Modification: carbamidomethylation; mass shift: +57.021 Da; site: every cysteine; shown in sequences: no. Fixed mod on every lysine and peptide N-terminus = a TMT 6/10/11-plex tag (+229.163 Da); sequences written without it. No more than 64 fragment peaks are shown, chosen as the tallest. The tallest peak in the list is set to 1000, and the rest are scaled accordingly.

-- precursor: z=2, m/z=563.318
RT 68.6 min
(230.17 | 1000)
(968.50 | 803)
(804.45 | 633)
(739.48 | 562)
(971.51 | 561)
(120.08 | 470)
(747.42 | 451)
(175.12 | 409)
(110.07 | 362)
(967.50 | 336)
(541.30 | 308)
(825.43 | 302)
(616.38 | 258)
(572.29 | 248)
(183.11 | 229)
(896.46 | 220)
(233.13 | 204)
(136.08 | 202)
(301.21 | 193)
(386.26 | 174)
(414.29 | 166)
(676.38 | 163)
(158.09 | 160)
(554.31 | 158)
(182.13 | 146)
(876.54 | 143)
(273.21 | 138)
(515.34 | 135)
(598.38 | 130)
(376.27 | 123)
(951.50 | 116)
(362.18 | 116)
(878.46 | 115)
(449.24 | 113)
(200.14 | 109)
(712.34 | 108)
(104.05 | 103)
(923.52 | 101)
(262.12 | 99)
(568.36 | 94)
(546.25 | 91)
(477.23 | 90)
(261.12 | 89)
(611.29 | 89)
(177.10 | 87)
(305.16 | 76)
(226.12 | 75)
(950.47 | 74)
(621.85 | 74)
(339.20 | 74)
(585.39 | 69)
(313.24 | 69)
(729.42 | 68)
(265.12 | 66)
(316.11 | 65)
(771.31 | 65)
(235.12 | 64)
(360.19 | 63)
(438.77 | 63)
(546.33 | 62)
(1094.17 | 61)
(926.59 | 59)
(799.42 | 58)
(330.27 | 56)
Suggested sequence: ALTTMGFR
How sure: confident
Not ruled out: none
Modified residues: only the fixed ones | Molecular formula: C47[13C]4H85N12[15N]O13S | Monoisotopic mass: 1124.6215 Da | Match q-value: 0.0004 | From protein: EF-hand domain-containing protein (SRI, A0ABI7WBZ3)
Fragment ions: 175.12 (y1), 611.29 (y5), 712.34 (y6), 825.43 (y7), 301.21 (b1), 414.29 (b2), 515.34 (b3), 616.38 (b4), 747.42 (b5), 804.45 (b6), 158.09 (y1-NH3), 305.16 (y2-NH3), 362.18 (y3-NH3), 598.38 (b4-H2O), 729.42 (b5-H2O), 273.21 (a1), 554.31 (precursor-H2O++), 104.05 (imm M), 120.08 (imm F), 230.17 (whole tag)

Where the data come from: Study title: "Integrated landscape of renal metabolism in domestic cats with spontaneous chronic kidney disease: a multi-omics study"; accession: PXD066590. The origin of the sample is Felis catus. Experimental condition: material: kidney medulla. Proteins were proteolysed with trypsin. The measurements were made on Orbitrap Fusion Lumos.